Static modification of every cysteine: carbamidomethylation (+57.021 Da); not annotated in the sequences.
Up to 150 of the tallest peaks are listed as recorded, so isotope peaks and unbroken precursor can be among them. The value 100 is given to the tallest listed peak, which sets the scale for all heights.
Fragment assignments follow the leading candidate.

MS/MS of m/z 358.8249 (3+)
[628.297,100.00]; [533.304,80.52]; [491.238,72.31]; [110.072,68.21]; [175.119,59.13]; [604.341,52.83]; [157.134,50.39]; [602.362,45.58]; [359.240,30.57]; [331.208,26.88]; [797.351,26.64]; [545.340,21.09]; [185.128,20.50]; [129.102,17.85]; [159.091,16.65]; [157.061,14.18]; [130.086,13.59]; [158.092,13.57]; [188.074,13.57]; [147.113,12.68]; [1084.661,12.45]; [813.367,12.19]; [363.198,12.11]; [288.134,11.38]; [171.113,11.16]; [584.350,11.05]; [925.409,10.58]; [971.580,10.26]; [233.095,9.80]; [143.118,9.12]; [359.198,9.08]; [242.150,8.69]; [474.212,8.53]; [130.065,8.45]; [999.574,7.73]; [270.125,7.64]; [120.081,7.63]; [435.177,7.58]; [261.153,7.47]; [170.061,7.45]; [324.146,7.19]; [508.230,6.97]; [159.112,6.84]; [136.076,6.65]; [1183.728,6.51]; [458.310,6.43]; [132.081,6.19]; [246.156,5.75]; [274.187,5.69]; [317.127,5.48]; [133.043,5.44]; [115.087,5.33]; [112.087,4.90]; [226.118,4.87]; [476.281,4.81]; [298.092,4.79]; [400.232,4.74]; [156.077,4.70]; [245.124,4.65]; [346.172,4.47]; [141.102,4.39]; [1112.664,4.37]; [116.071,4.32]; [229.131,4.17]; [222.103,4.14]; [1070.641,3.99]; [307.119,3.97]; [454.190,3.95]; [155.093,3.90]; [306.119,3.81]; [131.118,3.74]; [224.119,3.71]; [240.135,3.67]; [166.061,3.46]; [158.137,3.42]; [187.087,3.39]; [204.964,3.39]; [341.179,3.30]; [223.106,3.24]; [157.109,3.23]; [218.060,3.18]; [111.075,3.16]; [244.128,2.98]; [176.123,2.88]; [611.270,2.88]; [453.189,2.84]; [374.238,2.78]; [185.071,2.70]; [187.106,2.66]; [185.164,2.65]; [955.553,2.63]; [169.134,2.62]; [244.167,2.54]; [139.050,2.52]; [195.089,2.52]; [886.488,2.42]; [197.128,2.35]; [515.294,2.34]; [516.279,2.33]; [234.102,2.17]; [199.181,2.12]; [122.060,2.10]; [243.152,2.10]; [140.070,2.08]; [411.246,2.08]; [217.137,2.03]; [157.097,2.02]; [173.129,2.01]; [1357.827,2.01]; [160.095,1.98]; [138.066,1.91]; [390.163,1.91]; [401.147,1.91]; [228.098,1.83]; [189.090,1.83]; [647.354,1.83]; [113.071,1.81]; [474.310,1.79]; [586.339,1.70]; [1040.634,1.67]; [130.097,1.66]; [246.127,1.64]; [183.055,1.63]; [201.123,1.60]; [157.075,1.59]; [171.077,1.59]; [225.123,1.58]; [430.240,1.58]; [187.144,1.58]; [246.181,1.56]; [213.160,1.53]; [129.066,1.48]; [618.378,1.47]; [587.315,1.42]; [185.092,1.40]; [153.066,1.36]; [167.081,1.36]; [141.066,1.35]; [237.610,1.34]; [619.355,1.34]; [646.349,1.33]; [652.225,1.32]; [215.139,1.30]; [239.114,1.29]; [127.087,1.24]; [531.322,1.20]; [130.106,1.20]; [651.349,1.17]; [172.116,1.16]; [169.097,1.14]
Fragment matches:
  175.119 y(1)
  274.187 y(2)
  331.208 y(3)
  491.238 y(4)
  628.297 y(5)
  401.147 b(6)²⁺
  157.109 y(1)-H2O
  158.092 y(1)-NH3
  474.212 y(4)-NH3
  237.610 y(4)-NH3²⁺
  611.270 y(5)-NH3
  797.351 y(6)-NH3
  925.409 y(7)-H2O
  233.095 a(2)
  317.127 int(CGV)
  435.177 int(EWH-H2O)
  453.189 int(EWH)
  110.072 Imm-H
  112.087 Imm-R-NH3
  133.043 Imm-C(cam)
  159.091 Imm-W
  111.075 Imm-H isotope
  160.095 Imm-W isotope
  176.123 y(1) isotope
Plausible peptides:
* MEWHCGVR	very high
PTMs: only the fixed ones
Share of listed intensity explained: 36%
Backbone bonds with an ion: 5 of 7
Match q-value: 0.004
Taxon: Spodoptera frugiperda

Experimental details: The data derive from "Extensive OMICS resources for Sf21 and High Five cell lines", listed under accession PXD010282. The study's record names Spodoptera frugiperda and Trichoplusia ni. The sample: strain: Sf21; material: cells; extract: tryptic peptides, high pH reversed-phase prefractionated; method: MaxQuant Andromeda peak list, HCD FTMS. The peptides result from digestion with trypsin. Fragment m/z values are singly charged equivalents where a charge could be assigned, and as recorded otherwise.